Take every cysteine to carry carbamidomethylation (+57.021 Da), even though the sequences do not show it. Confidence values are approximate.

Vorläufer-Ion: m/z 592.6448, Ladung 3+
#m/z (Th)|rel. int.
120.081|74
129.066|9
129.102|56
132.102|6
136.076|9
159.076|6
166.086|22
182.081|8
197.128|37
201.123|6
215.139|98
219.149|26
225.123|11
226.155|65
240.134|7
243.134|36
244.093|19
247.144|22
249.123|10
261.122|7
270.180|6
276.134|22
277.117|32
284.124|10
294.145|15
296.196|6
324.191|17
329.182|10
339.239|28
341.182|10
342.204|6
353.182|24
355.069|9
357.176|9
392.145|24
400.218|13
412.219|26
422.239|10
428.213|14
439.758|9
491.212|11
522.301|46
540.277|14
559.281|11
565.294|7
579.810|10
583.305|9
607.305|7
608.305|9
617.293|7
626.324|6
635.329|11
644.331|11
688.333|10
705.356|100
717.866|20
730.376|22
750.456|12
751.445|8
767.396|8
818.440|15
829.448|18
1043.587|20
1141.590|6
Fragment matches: 166.086 [y_1 +F]; 294.145 [y_2 +Q]; 422.239 [y_3 +K]; 608.305 [y_5 +GE]; 705.356 [y_6 +P]; 353.182 [y_6^2]; 818.440 [y_7 +I]; 1043.587 [y_9 +PK]; 522.301 [y_9^2]; 579.810 [y_10^2 +D]; 644.331 [y_11^2 +E]; 717.866 [y_12^2 +F]; 767.396 [y_13^2 +V]; 243.134 [b_2 +EI]; 342.204 [b_3 +V]; 276.134 [y_2-H2O]; 277.117 [y_2-NH3]; 688.333 [y_6-NH3]; 1141.590 [y_10-NH3]; 635.329 [y_11-H2O^2]; 225.123 [b_2-H2O]; 324.191 [b_3-H2O]; 215.139 [a_2]; 219.149 [internal VF-CO]; 226.155 [internal PK]; 247.144 [internal VF]; 284.124 [internal PGE]; 339.239 [internal PKI]; 341.182 [internal DPK]; 392.145 [internal FED]; 412.219 [internal PGEK]; 491.212 [internal VFED]; 540.277 [internal PGEKQ]; 120.081 [imm(F)]
Putative peptide: EIVFEDPKIPGEKQF (0.99)
Calculated monoisotopic mass: 1774.9142 Da; Source protein: Bifunctional glutamate/proline--tRNA ligase (EPRS1, P07814); Location: 1253-1267; Species: Homo sapiens; Observed mass: 1774.913 Da; Stretches of unproven order: E1-I2, P7-K8, G11-E12

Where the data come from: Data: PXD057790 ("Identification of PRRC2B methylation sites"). The material is from Homo sapiens. Recorded for this sample: strain: HEK 293T; extract: chymotrypsin digest. Proteins were digested with chymotrypsin. Note that the data were acquired on Q Exactive with HCD fragmentation.